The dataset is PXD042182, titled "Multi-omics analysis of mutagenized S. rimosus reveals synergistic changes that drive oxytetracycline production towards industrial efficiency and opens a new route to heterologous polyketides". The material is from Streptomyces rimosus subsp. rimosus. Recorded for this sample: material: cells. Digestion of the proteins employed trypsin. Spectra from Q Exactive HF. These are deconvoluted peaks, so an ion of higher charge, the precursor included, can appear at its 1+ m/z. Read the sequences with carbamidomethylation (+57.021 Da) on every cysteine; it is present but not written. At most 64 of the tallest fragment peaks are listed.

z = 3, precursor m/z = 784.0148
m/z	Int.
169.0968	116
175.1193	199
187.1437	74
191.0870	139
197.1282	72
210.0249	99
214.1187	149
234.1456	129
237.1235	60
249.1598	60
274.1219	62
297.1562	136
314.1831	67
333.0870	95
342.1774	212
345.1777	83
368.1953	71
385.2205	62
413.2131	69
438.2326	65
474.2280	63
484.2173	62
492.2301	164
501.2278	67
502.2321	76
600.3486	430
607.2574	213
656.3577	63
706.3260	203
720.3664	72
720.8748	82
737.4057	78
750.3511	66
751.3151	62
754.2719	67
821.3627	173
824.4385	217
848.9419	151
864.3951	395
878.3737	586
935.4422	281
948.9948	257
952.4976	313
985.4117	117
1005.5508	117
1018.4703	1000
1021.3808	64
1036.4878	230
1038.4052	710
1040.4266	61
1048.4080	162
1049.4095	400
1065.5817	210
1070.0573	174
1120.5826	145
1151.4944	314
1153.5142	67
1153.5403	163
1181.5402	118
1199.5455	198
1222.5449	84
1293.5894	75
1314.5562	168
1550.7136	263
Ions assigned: {"234.1456": "y(2)", "492.2301": "y(4)", "607.2574": "y(5)", "706.3260": "y(6)", "821.3627": "y(7)", "878.3737": "y(8)", "1038.4052": "y(9)", "1151.4944": "y(10)", "1314.5562": "y(11)", "750.3511": "b(8)", "864.3951": "b(9)", "935.4422": "b(10)", "1036.4878": "b(11)", "1199.5455": "b(12)", "345.1777": "y(3)-H2O", "1021.3808": "y(9)-NH3", "1018.4703": "b(11)-H2O", "1181.5402": "b(12)-H2O", "985.4117": "b(19)-H2O^2", "214.1187": "int GGV", "274.1219": "int LC", "333.0870": "int CGD"}
First choice: IGGVHGDNNATYLCGDVDEESK
Certainty: 0.99
Chemical formula: C96H148N28O39S | Mass error: +2.0 ppm | Cleavages seen: 12 of 21 | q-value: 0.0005 | Taxon: Streptomyces rimosus | Neutral mass: 2349.023 Da | Stretches of unproven order: I1-N8, S21-K22